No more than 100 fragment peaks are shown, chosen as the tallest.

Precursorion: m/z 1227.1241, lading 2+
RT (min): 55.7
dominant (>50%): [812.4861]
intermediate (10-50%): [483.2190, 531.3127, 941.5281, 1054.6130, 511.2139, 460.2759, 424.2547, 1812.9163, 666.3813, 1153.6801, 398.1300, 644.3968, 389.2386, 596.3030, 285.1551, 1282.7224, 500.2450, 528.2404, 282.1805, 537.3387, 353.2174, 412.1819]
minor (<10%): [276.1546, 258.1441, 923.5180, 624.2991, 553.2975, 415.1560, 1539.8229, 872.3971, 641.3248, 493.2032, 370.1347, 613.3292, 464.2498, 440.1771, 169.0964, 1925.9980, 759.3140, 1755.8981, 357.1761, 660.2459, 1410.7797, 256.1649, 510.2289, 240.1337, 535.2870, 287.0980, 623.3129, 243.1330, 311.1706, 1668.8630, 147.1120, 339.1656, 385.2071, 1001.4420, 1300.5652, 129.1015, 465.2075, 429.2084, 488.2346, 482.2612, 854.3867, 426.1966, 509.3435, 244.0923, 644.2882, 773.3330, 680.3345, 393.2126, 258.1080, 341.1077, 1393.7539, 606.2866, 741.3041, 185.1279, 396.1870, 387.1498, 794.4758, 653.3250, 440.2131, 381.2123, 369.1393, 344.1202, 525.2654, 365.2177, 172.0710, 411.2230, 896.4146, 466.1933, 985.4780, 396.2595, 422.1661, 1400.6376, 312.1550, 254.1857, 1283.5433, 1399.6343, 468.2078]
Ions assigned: y1-H2O (129.1015), y1 (147.1120), internal PA (169.0964), internal NG (172.0710), internal AI (185.1279), internal IE (243.1330), b3 (244.0923), internal AIA (256.1649), internal EQ (258.1080), y2-H2O (258.1441), y2 (276.1546), internal PAI (282.1805), internal NGL (285.1551), internal GDN (287.0980), internal QEV-H2O (339.1656), b4-NH3 (341.1077), internal GDNG (344.1202), internal PAIA (353.2174), internal QEV (357.1761), internal EEQ-H2O (369.1393), internal AALE (385.2071), internal EEQ (387.1498), y3 (389.2386), b5-NH3 (398.1300), internal IEPA (411.2230), b5 (415.1560), internal PAIAA (424.2547), y4 (460.2759), a6 (500.2450), b6-H2O (510.2289), b6-NH3 (511.2139), b6 (528.2404), y5 (531.3127), internal PAIAAL (537.3387), a7 (613.3292), b7-H2O (623.3129), b7-NH3 (624.2991), b7 (641.3248), y6 (644.3968), b8-H2O (680.3345), y8-H2O (794.4758), y8 (812.4861), b10-H2O (896.4146), y9-H2O (923.5180), y9 (941.5281), y10 (1054.6130), y11 (1153.6801), y12 (1282.7224), b13-NH3 (1283.5433), b13 (1300.5652), y13-NH3 (1393.7539), b14 (1399.6343), b14 iso1 (1400.6376), y13 (1410.7797), y14 (1539.8229), y15 (1668.8630), y16 (1755.8981), y17 (1812.9163), y18 (1925.9980)
Best match: AGDNGLLGSEEQEVIEPAIAALEK [0.99]
Mods: none; Chemical formula: C105H173N27O40; Theoretical neutral mass: 2452.2333 Da; Precursor mass error: +0.1 ppm; Matched intensity: 72%

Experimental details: Organism of origin: Prevotella intermedia ATCC 25611 = DSM 20706. Conditions of this sample: strain: ATCC 25611; medium: brain-heart infusion and tryptic soy broth with hemin, vitamin K and cysteine; time: 24 h growth. Digest: trypsin. Instrument used: Orbitrap Fusion Lumos.